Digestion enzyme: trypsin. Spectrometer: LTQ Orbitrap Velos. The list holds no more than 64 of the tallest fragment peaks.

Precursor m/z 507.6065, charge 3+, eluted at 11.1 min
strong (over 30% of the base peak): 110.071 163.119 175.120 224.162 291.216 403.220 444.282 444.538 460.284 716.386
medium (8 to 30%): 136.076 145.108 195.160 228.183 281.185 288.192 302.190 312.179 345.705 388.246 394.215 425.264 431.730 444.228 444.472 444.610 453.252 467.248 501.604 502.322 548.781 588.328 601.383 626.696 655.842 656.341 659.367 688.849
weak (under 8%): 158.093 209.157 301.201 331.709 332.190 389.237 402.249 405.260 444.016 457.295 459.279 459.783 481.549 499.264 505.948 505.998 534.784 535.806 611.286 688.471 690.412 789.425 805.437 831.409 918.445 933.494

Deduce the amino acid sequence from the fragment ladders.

From precursor m/z 507.6065 and charge 3+, the neutral mass comes to 1519.798 Da.

y series read C-terminus first; origin at water plus a proton (19.018):
y1 175.120: +156.102 = R
y2 312.179: +137.059 = H
y3 425.264: +113.085 = L/I
y4 588.328: +163.064 = Y
y5 659.367: +71.039 = A
y6 716.386: +57.019 = G
y7 831.409: +115.023 = D
y8 918.445: +87.036 = S
MH+ exceeds the last y ion by 602.36, corresponding to a gap (could be K(+144.10) + W, after taking off the terminal +144.10, in either order)

b ions, from the N-terminus, starting at a proton (1.007):
b? 690.412: +689.405 = residues not identified by this step
b? 805.437: +115.025 = D
b? 933.494: +128.057 = a gap (could be Q, or A + G, in either order)

Partial sequence: [602.36 Da]SDGAYLHR. Any L could be I.

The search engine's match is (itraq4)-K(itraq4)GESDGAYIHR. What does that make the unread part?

(itraq4)-K(itraq4)GE weighs 602.363, for the gap of 602.36.
Calculated mass 1519.799 Da; observed 1519.798 Da.

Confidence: 0.99
Ion assignments:
- imm H, 110.071
- imm Y, 136.076
- whole tag, 145.108
- y1-NH3, 158.093
- y1, 175.120
- b1^2+, 209.157
- b3^2+, 302.190
- y2, 312.179
- b4^2+, 345.705
- b5-H2O^2+, 394.215
- b5^2+, 403.220
- y3, 425.264
- b6^2+, 431.730
- b7^2+, 467.248
- parent-H2O^3+, 501.604
- b8^2+, 548.781
- y4, 588.328
- y5, 659.367
- b4, 690.412
- y6, 716.386
- b5, 805.437
- y7, 831.409
- y8, 918.445
- b7, 933.494